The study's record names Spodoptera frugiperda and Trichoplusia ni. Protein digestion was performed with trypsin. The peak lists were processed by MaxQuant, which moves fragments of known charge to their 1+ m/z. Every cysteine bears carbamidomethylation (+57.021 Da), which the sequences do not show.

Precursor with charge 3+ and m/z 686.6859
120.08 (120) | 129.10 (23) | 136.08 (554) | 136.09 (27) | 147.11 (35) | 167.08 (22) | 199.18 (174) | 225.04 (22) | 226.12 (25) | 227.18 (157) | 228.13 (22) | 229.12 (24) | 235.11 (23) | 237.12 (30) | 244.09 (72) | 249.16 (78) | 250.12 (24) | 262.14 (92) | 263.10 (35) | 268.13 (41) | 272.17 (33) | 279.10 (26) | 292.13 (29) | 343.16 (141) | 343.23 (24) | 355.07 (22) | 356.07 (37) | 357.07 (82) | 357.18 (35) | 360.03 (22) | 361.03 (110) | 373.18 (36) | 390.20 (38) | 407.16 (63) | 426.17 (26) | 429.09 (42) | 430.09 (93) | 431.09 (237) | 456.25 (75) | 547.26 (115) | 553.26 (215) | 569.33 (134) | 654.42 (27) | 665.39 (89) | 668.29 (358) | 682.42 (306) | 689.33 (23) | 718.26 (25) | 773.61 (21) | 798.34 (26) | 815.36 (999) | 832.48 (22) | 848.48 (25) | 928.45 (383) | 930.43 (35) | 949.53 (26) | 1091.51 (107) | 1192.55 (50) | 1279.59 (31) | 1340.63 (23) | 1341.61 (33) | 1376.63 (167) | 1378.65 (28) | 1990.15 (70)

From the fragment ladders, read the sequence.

In neutral form, the 3+ precursor at m/z 686.6859 has a mass of 2057.036 Da.

The y ladder begins at 19.018 (water plus a proton) and is read from the C-terminus:
y1 147.11: +128.09 = K
y2 262.14: +115.03 = D
y3 390.20: +128.06 = Q
y4 553.26: +163.06 = Y
y5 668.29: +115.03 = D
y6 815.36: +147.07 = F
y7 928.45: +113.09 = L/I
y8 1091.51: +163.06 = Y
y9 1192.55: +101.04 = T
y10 1279.59: +87.04 = S
y11 1376.63: +97.04 = P
Interval from the last y ion to the full peptide (MH+): 681.41 = residues not identified by this step

b ions: N-terminus first, starting mass one proton (1.007):
b2 227.18: +226.17 = tentatively L/I + L/I
b ion 569.33: +342.15 = residues not identified by this step
b ion 682.42: +113.09 = L/I

That gives (226.17 Da)(342.15 Da)LPSTYLFDYQDK; these steps do not settle the rest. L is written for L/I.

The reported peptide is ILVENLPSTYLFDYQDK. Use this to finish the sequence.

226.17: IL, 226.168 by calculation
342.15: VEN, 342.154 by calculation
Total: 2057.036 Da calculated, 2057.036 Da from the precursor.

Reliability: 99%
Fragment matches: {"y1": 147.11, "y2": 262.14, "y3": 390.20, "y4": 553.26, "y5": 668.29, "y6": 815.36, "y7": 928.45, "y8": 1091.51, "y9": 1192.55, "y10": 1279.59, "y11": 1376.63, "b2": 227.18, "b5": 569.33, "b6": 682.42, "y1-H2O": 129.10, "y3-NH3": 373.18, "y4-H2O²⁺": 268.13, "y6-NH3": 798.34, "b6-NH3": 665.39, "b8-H2O": 848.48, "b9-H2O": 949.53, "a2": 199.18, "a6": 654.42, "int(NL)": 228.13, "int(VE)": 229.12, "int(FD-CO)": 235.11, "int(EN)": 244.09, "int(FD)": 263.10, "int(DY)": 279.10, "int(YQ)": 292.13, "int(VEN)": 343.16, "int(ENL)": 357.18, "int(DYQ)": 407.16, "int(FDY)": 426.17, "int(LVEN)": 456.25, "immonium F": 120.08, "immonium Y": 136.08}